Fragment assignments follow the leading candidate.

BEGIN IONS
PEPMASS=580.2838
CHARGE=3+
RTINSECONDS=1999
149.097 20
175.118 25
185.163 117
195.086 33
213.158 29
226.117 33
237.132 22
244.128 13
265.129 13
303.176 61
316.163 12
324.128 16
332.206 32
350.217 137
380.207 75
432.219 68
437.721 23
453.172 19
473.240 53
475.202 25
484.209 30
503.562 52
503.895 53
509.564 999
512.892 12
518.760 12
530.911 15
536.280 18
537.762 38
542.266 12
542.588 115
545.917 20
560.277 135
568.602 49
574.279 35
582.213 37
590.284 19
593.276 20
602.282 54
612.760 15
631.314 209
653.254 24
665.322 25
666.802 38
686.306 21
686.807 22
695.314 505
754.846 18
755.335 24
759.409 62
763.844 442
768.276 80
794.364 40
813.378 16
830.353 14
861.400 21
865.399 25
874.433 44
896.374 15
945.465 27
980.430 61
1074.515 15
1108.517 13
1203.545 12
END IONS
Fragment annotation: 175.12 -> y1, 185.16 -> a2, 195.09 -> int. HG, 213.16 -> b2, 237.13 -> int. VH, 244.13 -> int. DK, 303.18 -> y3, 316.16 -> y6++, 324.13 -> int. HGE, 332.21 -> b3-H2O, 350.22 -> b3, 380.21 -> y7++, 432.22 -> y4, 437.72 -> y8++, 453.17 -> int. HGEE, 473.24 -> y9++, 509.56 -> y14+++, 536.28 -> b5, 537.76 -> y10++, 542.27 -> y5-H2O, 542.59 -> y15+++, 560.28 -> y5, 574.28 -> prec-H2O+++, 590.28 -> b11++, 593.28 -> y11-H2O++, 602.28 -> y11++, 631.31 -> y6, 665.32 -> b6, 666.80 -> y12++, 686.31 -> y13-H2O++, 686.81 -> y13-NH3++, 695.31 -> y13++, 755.34 -> y14-NH3++, 759.41 -> y7, 763.84 -> y14++, 794.36 -> b7, 813.38 -> y15++, 865.40 -> b8, 874.43 -> y8, 945.47 -> y9, 980.43 -> b9, 1074.52 -> y10, 1108.52 -> b10, 1203.55 -> y11
Rank 1: LVHGEEEADKAQEGAR
Conf.: 99%
Molecular formula: C71H115N23O28 | Theoretical neutral mass: 1737.8282 Da | Precursor mass error: +0.8 ppm | Share of listed intensity explained: 87% | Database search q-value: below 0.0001 | Protein's organism: [Clostridium] asparagiforme | Neutral mass: 1737.830 Da | Residues whose order the peaks leave open: G14-A15

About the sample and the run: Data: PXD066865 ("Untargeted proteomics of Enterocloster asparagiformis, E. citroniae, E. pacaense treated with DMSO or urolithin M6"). Experimental condition: material: cell lysate; treatment: vehicle (DMSO); time: 4 h. The protein sample was treated with trypsin for digestion. Source instrument: Orbitrap Fusion.